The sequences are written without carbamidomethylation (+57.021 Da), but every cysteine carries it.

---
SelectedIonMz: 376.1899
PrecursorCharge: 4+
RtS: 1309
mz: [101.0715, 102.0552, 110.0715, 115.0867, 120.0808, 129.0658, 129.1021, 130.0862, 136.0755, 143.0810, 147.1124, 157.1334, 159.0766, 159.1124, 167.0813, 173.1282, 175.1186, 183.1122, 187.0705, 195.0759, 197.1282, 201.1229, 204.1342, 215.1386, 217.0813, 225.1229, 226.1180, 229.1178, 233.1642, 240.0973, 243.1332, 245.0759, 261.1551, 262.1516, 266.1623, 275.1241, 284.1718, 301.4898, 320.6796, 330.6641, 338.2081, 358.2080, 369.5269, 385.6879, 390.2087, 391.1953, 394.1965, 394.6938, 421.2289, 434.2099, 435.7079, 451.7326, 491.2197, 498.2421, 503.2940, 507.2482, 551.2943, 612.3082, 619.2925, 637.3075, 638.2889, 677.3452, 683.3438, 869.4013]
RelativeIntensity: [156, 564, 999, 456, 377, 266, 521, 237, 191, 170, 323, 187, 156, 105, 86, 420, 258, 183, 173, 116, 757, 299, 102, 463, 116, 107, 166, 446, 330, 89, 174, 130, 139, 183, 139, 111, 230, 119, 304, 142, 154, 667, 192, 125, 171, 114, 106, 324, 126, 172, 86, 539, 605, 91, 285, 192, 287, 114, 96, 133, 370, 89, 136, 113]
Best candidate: EILDEPQQQHHK
Match confidence: firm, 99%
Alternatives: none in contention
Formula: C64H100N20O22; Calculated mass: 1500.7321 Da; Matched intensity: 36%; Bond coverage: 6 of 11; Neutral mass: 1500.730 Da; Order not fixed by the main ion series: E1-I2, L3-E5, P6-Q7
Ion assignments: 110.0715: Imm-H | 102.0552: a1 | 451.7326: y7 2+ | 129.1021: y1-H2O | 215.1386: a2 | 394.6938: y6-NH3 2+ | 147.1124: y1 | 130.0862: y1-NH3 | 284.1718: y2 | 507.2482: y8-H2O 2+ | 243.1332: b2 | 101.0715: Imm-Q | 338.2081: b3-H2O | 330.6641: y5-NH3 2+ | 266.1623: y2-H2O | 421.2289: y3 | 301.4898: y7 3+ | 225.1229: b2-H2O | 619.2925: internal PQQQH | 677.3452: y5

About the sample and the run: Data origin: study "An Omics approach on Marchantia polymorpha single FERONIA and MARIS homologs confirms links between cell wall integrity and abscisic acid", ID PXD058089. Organism of origin: Marchantia polymorpha. Sample conditions: run type: fraction series; material: thallus with rhizoids; pooled conditions: Tak-1, Tak-2, Mpfer-1, Mpmri-1; extract: strong cation exchange fractionation; fraction: SCX fraction 8. The proteins underwent trypsin digestion. Data were collected with HCD fragmentation on Q Exactive Plus.